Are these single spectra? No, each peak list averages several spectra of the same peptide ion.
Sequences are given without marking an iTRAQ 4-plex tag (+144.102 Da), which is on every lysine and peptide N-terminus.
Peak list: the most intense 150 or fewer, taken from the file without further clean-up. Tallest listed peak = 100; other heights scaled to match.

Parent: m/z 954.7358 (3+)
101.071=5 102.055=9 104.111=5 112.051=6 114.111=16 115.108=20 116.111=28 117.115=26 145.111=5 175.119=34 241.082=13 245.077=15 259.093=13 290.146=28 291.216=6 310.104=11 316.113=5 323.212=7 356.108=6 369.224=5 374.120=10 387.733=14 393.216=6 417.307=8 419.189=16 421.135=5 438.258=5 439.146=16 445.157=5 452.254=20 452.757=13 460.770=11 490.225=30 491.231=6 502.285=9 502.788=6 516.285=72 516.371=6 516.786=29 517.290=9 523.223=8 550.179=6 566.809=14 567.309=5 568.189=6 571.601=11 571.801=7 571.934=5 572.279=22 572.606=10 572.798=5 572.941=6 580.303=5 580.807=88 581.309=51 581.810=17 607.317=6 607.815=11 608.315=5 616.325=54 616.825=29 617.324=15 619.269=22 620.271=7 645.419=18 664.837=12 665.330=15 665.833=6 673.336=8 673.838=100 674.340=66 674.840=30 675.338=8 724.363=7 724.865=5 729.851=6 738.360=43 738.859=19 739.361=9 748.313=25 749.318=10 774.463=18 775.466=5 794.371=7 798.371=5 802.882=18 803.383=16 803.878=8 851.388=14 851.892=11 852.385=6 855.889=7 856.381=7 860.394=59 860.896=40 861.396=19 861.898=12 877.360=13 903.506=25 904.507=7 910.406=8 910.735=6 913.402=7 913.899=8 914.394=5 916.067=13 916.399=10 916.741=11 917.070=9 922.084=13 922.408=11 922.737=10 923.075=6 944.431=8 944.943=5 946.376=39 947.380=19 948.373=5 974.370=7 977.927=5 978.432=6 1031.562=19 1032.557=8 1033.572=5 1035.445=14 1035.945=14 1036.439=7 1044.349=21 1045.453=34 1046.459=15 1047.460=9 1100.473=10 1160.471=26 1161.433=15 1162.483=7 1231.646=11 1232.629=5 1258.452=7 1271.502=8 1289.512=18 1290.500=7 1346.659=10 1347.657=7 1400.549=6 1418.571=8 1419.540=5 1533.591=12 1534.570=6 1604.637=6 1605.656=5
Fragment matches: imm. Q at 101.071; imm. E at 102.055; tag reporter at 114.111; tag reporter at 115.108; tag reporter at 116.111; tag reporter at 117.115; tag ion at 145.111; y1 at 175.119; int. EE-H2O at 241.082; int. DE at 245.077; int. EE at 259.093; y2 at 290.146; int. EAD at 316.113; b3 2+ at 323.212; int. DEE-H2O at 356.108; int. DEE at 374.120; b4 2+ at 387.733; b1 at 417.307; y3 at 419.189; int. EADE at 445.157; b5 2+ at 452.254; b5 2+ isotope at 452.757; y4 at 490.225; y4 isotope at 491.231; b6 2+ at 516.285; b2 at 516.371; b6 2+ isotope at 516.786; b6 2+ 2nd isotope at 517.290; y9-H3PO4 2+ at 523.223; b7-H2O 2+ at 571.801; b7 2+ at 580.807; b7 2+ isotope at 581.309; b7 2+ 2nd isotope at 581.810; b8-H2O 2+ at 607.317; b8-NH3 2+ at 607.815; b8-NH3 2+ isotope at 608.315; b8 2+ at 616.325; b8 2+ isotope at 616.825; b8 2+ 2nd isotope at 617.324; y5 at 619.269; y5 isotope at 620.271; b3 at 645.419; b9-H2O 2+ at 664.837; b9-NH3 2+ at 665.330; b9-NH3 2+ isotope at 665.833; b9 2+ at 673.838; b9 2+ isotope at 674.340; b9 2+ 2nd isotope at 674.840; b9 2+ 3rd isotope at 675.338; b10-NH3 2+ at 729.851; b10 2+ at 738.360; b10 2+ isotope at 738.859; b10 2+ 2nd isotope at 739.361; y6 at 748.313; y6 isotope at 749.318; b4 at 774.463; b4 isotope at 775.466; b11-NH3 2+ at 794.371; b11 2+ at 802.882; b11 2+ isotope at 803.383; b11 2+ 2nd isotope at 803.878; b12-H2O 2+ at 851.388; b12-H2O 2+ isotope at 851.892; b12-H2O 2+ 2nd isotope at 852.385; b12 2+ at 860.394; b12 2+ isotope at 860.896; b12 2+ 2nd isotope at 861.396; b12 2+ 3rd isotope at 861.898; y7 at 877.360; b5 at 903.506; b5 isotope at 904.507; precursor-H3PO4 3+ at 922.084; precursor-H3PO4 3+ isotope at 922.408; precursor-H3PO4 3+ 2nd isotope at 922.737; precursor-H3PO4 3+ 3rd isotope at 923.075; b14-H3PO4 2+ at 944.431; b14-H3PO4 2+ isotope at 944.943; y8-H3PO4 at 946.376; y8-H3PO4 isotope at 947.380; y8-H3PO4 2nd isotope at 948.373; b6 at 1031.562; b6 isotope at 1032.557; b6 2nd isotope at 1033.572; y8 at 1044.349; y9-H3PO4 at 1045.453; y9-H3PO4 isotope at 1046.459; y9-H3PO4 2nd isotope at 1047.460; y10-H3PO4 at 1160.471; b8 at 1231.646; y10 at 1258.452; y11-H3PO4 at 1289.512; y11-H3PO4 isotope at 1290.500; b9 at 1346.659; b9 isotope at 1347.657; y12-H3PO4 at 1418.571; y13-H3PO4 at 1533.591; y13-H3PO4 isotope at 1534.570; y14-H3PO4 at 1604.637; y14-H3PO4 isotope at 1605.656
Peptide call: KVEEEQEADEEDVS(+79.97)EEEAEDR (confident)
Mods: phosphorylation on S14
Chemical formula: C106[13C]6H177N28[15N]2O55P
Bond coverage: 20 of 20
Taxon: Mus musculus
Order taken from the database: none

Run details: The sample analysed here came from Mus musculus. Fragmentation was done with HCD.